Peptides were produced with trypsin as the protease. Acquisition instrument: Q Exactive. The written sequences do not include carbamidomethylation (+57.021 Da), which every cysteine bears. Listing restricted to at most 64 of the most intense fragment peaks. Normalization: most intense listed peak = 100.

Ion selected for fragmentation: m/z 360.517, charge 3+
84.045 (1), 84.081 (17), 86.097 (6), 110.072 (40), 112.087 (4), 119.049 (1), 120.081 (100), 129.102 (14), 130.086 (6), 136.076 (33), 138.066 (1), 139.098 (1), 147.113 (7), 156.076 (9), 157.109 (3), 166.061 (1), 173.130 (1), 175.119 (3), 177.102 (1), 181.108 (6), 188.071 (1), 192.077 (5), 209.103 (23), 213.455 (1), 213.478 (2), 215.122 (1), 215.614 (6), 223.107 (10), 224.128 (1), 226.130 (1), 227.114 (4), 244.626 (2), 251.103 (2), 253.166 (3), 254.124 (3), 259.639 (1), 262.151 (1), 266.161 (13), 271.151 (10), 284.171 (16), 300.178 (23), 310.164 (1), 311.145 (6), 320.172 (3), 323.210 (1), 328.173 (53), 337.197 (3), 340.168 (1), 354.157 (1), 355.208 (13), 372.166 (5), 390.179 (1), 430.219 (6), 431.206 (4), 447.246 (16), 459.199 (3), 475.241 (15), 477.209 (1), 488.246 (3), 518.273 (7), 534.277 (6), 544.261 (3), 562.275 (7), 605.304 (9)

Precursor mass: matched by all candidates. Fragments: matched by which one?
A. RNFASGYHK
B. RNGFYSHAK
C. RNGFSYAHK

Answer: C
Matched ions (b and y): 3 for A, 6 for B and 10 for C.

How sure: very high, 99%
Assignments: 84.08 -> immonium K-17, 110.07 -> immonium H, 112.09 -> immonium R-17, 120.08 -> immonium F, 129.10 -> y1-18, 130.09 -> y1-17, 136.08 -> immonium Y, 147.11 -> y1, 156.08 -> b3-17^2, 181.11 -> internal AH-28, 209.10 -> internal AH, 223.11 -> internal SY-28, 251.10 -> internal SY, 254.12 -> b2-17, 259.64 -> y4^2, 266.16 -> y2-18, 271.15 -> b2, 284.17 -> y2, 300.18 -> a3, 310.16 -> b3-18, 311.15 -> b3-17, 328.17 -> b3, 337.20 -> y3-18, 355.21 -> y3, 372.17 -> internal YAH, 390.18 -> b7-17^2, 447.25 -> a4, 459.20 -> internal SYAH, 475.24 -> b4, 518.27 -> y4, 534.28 -> a5, 544.26 -> b5-18, 562.28 -> b5, 605.30 -> y5